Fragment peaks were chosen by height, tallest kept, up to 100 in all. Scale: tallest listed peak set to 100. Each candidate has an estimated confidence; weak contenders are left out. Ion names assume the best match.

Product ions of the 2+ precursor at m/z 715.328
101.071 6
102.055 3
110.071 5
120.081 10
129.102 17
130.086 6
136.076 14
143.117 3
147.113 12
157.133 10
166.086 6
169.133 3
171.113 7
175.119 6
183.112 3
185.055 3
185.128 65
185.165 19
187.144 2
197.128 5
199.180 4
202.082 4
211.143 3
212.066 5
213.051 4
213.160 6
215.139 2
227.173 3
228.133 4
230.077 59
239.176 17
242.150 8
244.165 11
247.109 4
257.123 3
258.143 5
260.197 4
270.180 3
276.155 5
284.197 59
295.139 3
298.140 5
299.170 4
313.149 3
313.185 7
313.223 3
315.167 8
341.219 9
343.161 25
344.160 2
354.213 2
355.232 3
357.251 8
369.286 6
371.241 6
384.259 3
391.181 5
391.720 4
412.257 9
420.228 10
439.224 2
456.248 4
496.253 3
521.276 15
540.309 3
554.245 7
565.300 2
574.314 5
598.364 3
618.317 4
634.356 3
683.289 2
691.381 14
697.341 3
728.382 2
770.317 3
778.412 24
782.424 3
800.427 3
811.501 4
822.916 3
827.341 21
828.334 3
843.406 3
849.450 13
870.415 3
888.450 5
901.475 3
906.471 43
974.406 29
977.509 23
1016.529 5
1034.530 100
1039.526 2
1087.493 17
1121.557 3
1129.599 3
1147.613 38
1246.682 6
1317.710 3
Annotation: y1 +K at 147.11, y2 +E at 276.16, y3 +D at 391.18, y4 +Y at 554.25, y5 +E at 683.29, y6 +S at 770.32, y7 +G at 827.34, y8 +F at 974.41, y9 +L at 1087.49, b2 +DN at 230.08, b3 +I at 343.16, b4 +L at 456.25, y1-H2O at 129.10, y1-NH3 at 130.09, y2-H2O at 258.14, b2-H2O at 212.07, b2-NH3 at 213.05, a2 at 202.08, a3 at 315.17, internal NIL at 341.22, imm(E) at 102.06, imm(F) at 120.08, imm(Y) at 136.08
Ranked matches:
* DNILFGSEYDEK - near certain, 99%
Modified residues: none
Chemical formula: C63H92N14O24
Matched intensity: 28%
Bonds covered: 10 of 11
Order not shown by the fragments: D1-N2
Further peaks fit a co-eluting peptide: IAVIGAGASGLTC[+57.0215]IK, charge 2, m/z 715.91; its peaks: b2 at 185.13, y2 at 260.20, b3 at 284.20, y3 at 420.23, y4 at 521.28, y5 at 634.36, y6 at 691.38, y7 at 778.41, y8 at 849.45, y9 at 906.47, y10 at 977.51, y11 at 1034.53, y12 at 1147.61, y13 at 1246.68, y14 at 1317.71

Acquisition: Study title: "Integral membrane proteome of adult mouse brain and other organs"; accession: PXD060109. The sample analysed here came from Mus musculus. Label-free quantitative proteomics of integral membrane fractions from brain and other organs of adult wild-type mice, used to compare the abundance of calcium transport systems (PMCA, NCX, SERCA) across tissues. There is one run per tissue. Conditions of this sample: genotype: wild type; material: intestine; extract: integral membrane fraction (carbonate-extracted); time: adult. Digestion protease: trypsin.